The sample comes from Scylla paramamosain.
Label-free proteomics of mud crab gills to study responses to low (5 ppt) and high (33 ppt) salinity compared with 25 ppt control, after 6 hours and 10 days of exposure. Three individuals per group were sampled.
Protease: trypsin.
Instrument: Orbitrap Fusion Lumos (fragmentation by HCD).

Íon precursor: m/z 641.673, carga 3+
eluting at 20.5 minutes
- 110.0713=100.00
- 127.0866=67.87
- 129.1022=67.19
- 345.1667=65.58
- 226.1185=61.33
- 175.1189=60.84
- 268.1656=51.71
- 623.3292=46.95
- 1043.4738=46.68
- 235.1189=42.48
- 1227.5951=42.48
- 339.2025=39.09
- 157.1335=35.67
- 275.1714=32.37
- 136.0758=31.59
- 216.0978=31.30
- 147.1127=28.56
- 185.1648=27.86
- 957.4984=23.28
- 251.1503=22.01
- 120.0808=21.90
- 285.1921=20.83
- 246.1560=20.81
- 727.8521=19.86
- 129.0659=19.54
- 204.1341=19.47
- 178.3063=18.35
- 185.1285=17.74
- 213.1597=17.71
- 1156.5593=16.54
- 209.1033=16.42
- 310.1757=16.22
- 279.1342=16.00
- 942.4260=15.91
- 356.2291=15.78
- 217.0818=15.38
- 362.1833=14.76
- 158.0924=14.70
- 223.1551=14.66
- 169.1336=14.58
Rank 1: LK[+43.0058]AITAANAIRDDDHAGK (prob. 30%) or [+43.0058]-LKAITAANAIRDDDHAGK (prob. 5%)
Neutral mass: 1921.997 Da
Peak annotations, taking the likeliest candidate: 110.0713 -> imm. H | 129.1022 -> y1-H2O | 147.1127 -> y1 | 204.1341 -> y2 | 268.1656 -> b2-NH3 | 275.1714 -> y3 | 285.1921 -> b2 | 339.2025 -> b3-NH3 | 356.2291 -> b3 | 727.8521 -> y14^2